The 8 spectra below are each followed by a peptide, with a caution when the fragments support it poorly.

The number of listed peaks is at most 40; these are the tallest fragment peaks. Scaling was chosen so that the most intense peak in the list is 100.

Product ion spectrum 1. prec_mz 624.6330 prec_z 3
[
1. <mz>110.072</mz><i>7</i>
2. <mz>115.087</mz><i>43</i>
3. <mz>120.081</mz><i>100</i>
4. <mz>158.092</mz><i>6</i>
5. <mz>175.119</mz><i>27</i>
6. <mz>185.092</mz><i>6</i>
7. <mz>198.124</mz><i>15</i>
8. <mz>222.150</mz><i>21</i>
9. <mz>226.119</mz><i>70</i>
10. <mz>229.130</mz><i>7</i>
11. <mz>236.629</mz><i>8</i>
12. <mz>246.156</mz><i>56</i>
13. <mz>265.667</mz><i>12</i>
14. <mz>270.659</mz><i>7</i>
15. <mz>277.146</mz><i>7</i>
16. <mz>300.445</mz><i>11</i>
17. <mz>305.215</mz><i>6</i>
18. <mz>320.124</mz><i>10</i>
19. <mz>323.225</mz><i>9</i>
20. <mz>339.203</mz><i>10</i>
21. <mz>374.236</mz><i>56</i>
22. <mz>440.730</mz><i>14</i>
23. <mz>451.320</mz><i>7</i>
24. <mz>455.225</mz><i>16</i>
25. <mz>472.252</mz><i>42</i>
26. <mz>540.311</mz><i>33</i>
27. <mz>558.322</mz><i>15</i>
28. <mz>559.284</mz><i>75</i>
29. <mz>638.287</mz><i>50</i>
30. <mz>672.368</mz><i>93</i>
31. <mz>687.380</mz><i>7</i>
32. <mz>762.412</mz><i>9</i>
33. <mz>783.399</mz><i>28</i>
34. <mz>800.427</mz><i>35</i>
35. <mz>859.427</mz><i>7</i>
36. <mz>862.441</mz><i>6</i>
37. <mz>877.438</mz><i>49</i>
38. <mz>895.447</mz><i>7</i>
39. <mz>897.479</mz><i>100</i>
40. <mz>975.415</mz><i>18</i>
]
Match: [TMTpro]-S[Phospho]PSFGDPQLSPEAR (0.99)
Intensity explained: 78%
Marked peaks: immonium F at 120.081; y1-NH3 at 158.092; y1 at 175.119; internal-PS at 185.092; internal-PQ-CO at 198.124; internal-PQ at 226.119; y2-NH3 at 229.130; y4++ at 236.629; y2 at 246.156; intact tag at 305.215; internal-FGD at 320.124; internal-PQL at 339.203; y8-NH3++ at 440.730; y4-NH3 at 455.225; y4 at 472.252; b3-H3PO4 at 558.322; y5 at 559.284; b3-H2O at 638.287; y6 at 672.368; b5-H3PO4 at 762.412; y7-NH3 at 783.399; y7 at 800.427; b6-H3PO4 at 877.438; y8 at 897.479; b6 at 975.415

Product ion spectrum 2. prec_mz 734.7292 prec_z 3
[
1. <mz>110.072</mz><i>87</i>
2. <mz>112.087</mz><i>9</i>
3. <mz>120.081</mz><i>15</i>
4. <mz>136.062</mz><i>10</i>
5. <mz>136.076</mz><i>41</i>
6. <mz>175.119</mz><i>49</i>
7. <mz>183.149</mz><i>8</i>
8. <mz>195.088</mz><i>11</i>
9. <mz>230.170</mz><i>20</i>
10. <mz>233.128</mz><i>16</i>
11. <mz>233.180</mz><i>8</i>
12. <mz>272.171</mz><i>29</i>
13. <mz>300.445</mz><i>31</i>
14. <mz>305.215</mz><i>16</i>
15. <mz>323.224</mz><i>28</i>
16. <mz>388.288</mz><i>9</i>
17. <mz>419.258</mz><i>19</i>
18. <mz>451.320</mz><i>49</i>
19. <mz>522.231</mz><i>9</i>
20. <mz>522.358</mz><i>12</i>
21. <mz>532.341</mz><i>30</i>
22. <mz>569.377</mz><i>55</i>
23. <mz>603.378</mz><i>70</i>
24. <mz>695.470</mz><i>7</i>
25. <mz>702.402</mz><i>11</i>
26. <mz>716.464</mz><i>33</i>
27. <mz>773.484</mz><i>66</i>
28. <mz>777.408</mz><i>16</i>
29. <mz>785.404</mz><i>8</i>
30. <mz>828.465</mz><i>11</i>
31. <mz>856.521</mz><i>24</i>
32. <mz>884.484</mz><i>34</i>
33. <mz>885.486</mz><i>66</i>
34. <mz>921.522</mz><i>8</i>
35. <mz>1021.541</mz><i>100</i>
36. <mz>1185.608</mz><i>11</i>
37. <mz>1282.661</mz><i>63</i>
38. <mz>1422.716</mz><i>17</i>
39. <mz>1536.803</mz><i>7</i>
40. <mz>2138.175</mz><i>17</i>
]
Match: [TMTpro]-NLALGM[Oxidation]PYHGEEPLALR at M+1 (0.90) / [TMTpro]-NLALGMP[Oxidation]YHGEEPLALR at M+1 (0.05)
The site of the modification is ambiguous.
Intensity explained: 63%
Marked peaks (best match): immonium H at 110.072; immonium R-NH3 at 112.087; immonium Y at 136.076; y1 at 175.119; internal-HG at 195.088; intact tag at 305.215; b1 at 419.258; b2 at 532.341; y5 at 569.377; b3 at 603.378; b4 at 716.464; b5 at 773.484; b6-CH4SO at 856.521; y8 at 884.484; y8 13C at 885.486; y9 at 1021.541

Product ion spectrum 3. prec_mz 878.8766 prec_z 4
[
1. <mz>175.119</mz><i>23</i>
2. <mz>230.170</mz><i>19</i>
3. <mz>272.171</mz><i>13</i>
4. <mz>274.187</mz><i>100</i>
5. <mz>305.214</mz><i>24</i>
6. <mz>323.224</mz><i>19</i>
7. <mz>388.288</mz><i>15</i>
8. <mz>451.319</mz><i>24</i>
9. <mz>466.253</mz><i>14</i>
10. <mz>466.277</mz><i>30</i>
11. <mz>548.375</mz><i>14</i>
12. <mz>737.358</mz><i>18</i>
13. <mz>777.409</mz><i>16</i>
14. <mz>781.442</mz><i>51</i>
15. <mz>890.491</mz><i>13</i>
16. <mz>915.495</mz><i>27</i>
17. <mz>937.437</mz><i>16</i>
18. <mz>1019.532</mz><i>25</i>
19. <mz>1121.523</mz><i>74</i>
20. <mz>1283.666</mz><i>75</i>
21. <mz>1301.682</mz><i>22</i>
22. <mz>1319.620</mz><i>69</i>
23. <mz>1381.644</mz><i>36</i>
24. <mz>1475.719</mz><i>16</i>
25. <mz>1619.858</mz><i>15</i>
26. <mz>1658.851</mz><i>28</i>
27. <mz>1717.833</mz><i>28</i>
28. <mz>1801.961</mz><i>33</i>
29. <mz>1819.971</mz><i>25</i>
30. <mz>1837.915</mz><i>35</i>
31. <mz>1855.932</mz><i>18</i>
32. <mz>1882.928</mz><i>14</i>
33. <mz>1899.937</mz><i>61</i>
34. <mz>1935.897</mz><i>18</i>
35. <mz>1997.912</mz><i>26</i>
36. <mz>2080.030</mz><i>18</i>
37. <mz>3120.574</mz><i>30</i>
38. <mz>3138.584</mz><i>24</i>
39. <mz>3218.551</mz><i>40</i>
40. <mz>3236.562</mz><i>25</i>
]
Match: [TMTpro]-QERQS[Phospho]LGES[Phospho]PRT[Phospho]LS[Phospho]PTPSAEGYQDVR (0.70) / [TMTpro]-QERQS[Phospho]LGES[Phospho]PRTLS[Phospho]PT[Phospho]PSAEGYQDVR (0.05)
The site of the modification is ambiguous.
Marked peaks (best match): y1 at 175.119; y2 at 274.187; intact tag at 305.214; y6 at 737.358; b5-H3PO4 at 915.495; y8 at 937.437; y10 at 1121.523; y12 at 1319.620; b9-H3PO4 at 1381.644; y17-H3PO4 at 1935.897

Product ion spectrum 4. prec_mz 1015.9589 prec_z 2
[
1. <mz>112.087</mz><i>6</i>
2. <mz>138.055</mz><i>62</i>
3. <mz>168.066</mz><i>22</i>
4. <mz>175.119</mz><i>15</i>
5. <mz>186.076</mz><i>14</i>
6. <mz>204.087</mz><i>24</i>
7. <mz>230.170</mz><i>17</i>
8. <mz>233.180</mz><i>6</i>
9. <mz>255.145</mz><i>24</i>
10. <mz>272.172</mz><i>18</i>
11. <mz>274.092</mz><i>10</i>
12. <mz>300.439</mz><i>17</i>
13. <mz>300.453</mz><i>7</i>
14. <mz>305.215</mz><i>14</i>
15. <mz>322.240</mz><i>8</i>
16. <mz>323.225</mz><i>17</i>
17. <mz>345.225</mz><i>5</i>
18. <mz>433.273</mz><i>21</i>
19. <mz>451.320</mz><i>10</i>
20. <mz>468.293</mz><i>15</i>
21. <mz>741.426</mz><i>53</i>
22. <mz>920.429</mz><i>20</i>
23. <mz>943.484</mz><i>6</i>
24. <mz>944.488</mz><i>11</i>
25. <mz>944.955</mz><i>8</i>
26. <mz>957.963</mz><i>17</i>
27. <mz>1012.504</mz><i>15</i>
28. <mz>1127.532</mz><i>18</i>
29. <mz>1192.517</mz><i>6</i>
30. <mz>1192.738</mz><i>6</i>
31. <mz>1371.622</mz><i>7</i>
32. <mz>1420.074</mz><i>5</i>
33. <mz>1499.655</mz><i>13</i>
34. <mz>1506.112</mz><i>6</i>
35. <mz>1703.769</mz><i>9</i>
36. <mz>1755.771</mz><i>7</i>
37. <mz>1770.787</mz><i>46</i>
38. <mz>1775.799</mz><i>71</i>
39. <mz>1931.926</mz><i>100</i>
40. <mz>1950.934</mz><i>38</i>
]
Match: [TMTpro]-QENEDS[Phospho]SDATTPVPR at M+1 (0.95)
Intensity explained: 31%
Marked peaks: immonium R-NH3 at 112.087; y1 at 175.119; y2-NH3 at 255.145; y2 at 272.172; intact tag at 305.215; b1 at 433.273; y4 at 468.293; y7 at 741.426; b5 at 920.429; y9 at 943.484; y9 13C at 944.488; y10-H3PO4 at 1012.504; y11-H3PO4 at 1127.532; y14-H3PO4 at 1499.655

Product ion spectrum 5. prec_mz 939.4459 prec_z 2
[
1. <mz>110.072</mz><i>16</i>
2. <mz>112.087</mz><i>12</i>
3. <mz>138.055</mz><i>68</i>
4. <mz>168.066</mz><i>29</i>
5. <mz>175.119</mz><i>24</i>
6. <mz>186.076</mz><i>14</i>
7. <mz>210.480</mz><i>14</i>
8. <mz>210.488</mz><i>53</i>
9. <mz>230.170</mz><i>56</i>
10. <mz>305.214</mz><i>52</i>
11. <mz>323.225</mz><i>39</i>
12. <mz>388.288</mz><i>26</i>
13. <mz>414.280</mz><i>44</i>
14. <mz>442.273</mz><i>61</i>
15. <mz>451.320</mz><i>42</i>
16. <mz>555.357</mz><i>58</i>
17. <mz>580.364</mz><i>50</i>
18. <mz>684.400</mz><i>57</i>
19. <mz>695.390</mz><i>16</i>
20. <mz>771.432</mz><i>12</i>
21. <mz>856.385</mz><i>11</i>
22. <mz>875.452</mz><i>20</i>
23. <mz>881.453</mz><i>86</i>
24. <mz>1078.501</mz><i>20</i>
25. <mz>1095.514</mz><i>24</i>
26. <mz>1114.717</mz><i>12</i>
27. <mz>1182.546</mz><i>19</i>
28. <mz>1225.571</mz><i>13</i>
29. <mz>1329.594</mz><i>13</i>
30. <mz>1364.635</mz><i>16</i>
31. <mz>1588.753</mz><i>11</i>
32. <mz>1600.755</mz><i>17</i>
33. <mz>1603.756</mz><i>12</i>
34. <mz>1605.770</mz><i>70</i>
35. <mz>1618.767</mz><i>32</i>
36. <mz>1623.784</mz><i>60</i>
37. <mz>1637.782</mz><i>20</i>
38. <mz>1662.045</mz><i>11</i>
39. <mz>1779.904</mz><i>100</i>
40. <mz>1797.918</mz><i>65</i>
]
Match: [TMTpro]-HLESS[Phospho]DEDEK[TMTpro] at M+1 (0.95)
Intensity explained: 32%
Marked peaks: immonium H at 110.072; intact tag at 305.214; a1 at 414.280; b1 at 442.273; y1 at 451.320; b2 at 555.357; y2 at 580.364; b3 at 684.400; y3 at 695.390; b4 at 771.432; y7-H3PO4 at 1095.514

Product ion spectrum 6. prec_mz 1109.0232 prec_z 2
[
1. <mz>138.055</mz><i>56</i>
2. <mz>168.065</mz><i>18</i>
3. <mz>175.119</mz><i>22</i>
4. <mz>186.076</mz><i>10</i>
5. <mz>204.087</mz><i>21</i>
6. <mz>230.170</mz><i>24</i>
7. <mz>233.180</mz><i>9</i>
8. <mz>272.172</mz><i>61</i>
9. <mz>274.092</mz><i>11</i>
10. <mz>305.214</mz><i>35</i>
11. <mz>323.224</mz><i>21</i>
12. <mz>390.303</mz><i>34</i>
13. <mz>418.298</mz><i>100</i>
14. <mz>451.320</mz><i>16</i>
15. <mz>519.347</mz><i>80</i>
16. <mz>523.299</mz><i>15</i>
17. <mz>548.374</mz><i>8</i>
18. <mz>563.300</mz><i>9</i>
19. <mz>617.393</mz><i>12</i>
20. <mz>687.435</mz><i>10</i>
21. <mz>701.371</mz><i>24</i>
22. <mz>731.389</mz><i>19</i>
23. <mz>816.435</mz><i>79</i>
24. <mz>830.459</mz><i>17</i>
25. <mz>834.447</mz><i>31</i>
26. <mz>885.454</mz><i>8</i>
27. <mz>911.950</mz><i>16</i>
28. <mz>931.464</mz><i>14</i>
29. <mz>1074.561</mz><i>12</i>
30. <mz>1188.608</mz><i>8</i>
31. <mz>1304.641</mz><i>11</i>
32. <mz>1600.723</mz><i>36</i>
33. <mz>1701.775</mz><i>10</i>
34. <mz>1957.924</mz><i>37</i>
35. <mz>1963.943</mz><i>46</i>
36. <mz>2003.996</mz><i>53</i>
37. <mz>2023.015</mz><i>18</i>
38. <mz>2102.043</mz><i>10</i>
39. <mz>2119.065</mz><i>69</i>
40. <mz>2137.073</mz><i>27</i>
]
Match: [TMTpro]-LTPAEEENN[Deamidated]S[Phospho]FQRLSP (0.65)
Marked peaks: intact tag at 305.214; a1 at 390.303; b1 at 418.298; b2 at 519.347; b4 at 687.435; y7-H3PO4 at 816.435; y8-H3PO4 at 931.464; b7 at 1074.561; b8 at 1188.608; y14-H3PO4 at 1600.723; y15-H3PO4 at 1701.775; b15-H3PO4 at 2003.996

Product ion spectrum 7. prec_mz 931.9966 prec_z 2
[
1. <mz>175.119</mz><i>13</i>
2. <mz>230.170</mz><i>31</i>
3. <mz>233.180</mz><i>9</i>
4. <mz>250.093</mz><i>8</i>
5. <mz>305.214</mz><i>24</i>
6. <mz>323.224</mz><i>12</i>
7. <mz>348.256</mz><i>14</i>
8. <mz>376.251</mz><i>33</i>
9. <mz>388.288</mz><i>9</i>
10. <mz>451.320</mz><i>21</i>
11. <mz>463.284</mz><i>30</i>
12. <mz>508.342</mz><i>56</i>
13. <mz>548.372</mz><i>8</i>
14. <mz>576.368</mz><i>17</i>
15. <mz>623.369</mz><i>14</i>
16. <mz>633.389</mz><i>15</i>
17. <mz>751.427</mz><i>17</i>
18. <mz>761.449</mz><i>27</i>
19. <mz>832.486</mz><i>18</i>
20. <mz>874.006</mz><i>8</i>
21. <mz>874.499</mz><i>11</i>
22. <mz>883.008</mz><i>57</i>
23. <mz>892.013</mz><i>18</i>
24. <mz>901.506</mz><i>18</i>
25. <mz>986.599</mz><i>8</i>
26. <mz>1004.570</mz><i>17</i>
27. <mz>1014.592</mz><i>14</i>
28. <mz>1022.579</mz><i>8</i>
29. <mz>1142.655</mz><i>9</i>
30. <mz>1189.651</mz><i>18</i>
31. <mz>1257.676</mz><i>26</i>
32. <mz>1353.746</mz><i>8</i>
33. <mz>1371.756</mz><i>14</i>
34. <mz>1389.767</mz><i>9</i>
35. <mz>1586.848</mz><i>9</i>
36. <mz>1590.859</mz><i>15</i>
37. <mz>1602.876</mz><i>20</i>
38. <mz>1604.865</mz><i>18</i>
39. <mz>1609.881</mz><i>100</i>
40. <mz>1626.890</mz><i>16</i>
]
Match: [TMTpro]-ASLGQAS[Phospho]IQN[Deamidated]GK[TMTpro] (0.90)
Intensity explained: 58%
Marked peaks: intact tag at 305.214; a1 at 348.256; b1 at 376.251; y1 at 451.320; b2 at 463.284; y2 at 508.342; a3 at 548.372; b3 at 576.368; y3 at 623.369; b4 at 633.389; y4 at 751.427; b5 at 761.449; b6 at 832.486; precursor-H3PO4++ at 883.008; b7-H3PO4 at 901.506; y7-H3PO4 at 1004.570; b8-H3PO4 at 1014.592; b9-H3PO4 at 1142.655; y9-H3PO4 at 1189.651; b10-H3PO4 at 1257.676; y11-H3PO4 at 1389.767

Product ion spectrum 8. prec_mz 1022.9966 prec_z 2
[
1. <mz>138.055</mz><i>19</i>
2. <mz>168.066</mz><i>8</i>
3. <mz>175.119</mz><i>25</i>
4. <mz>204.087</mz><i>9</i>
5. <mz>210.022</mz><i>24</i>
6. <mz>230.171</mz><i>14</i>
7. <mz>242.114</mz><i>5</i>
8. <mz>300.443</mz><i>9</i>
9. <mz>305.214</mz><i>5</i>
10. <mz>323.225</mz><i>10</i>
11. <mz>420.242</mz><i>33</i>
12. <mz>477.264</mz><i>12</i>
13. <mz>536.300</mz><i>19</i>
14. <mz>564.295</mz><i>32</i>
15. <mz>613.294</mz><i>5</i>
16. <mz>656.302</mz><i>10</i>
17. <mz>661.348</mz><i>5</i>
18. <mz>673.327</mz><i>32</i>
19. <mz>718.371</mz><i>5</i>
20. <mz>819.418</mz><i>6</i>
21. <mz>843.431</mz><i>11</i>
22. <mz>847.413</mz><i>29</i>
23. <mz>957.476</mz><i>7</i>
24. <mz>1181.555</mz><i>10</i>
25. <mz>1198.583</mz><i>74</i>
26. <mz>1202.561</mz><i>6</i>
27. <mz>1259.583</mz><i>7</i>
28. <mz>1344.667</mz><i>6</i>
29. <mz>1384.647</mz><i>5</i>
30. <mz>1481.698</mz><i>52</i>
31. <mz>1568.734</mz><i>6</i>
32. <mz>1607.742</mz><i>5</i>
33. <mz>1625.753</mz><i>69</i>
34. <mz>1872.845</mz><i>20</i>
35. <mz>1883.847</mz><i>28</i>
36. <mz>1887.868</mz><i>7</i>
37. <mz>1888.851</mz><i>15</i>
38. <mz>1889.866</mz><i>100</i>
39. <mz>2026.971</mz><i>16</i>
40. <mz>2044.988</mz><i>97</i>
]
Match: [TMTpro]-DGSPGEP[Oxidation]GANGLP[Oxidation]GAAGER (0.70)
Marked peaks: y1 at 175.119; internal-GSP at 242.114; intact tag at 305.214; b1 at 420.242; b2 at 477.264; a3 at 536.300; b3 at 564.295; y7-NH3 at 656.302; b4 at 661.348; y7 at 673.327; b5 at 718.371; a6 at 819.418; y9 at 843.431; b6 at 847.413; y10 at 957.476; y13-NH3 at 1181.555; y13 at 1198.583; b10 at 1202.561; b11 at 1259.583; y15 at 1384.647; y16 at 1481.698; y17 at 1568.734; y18-H2O at 1607.742; y18 at 1625.753; precursor at 2044.988

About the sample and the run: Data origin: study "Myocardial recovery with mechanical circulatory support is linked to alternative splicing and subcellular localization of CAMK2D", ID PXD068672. This sample is of Homo sapiens origin. The study looks for molecular signatures of myocardial recovery after left ventricular assist device (LVAD) support in heart failure. Paired pre- and post-LVAD left ventricular samples from responders and non-responders, plus non-failing control hearts, were profiled by TMTpro quantitative proteomics and phosphoproteomics. The digest was prepared with trypsin. What were the spectra measured on? Q Exactive HF-X. The peak lists were processed by MaxQuant, which moves fragments of known charge to their 1+ m/z.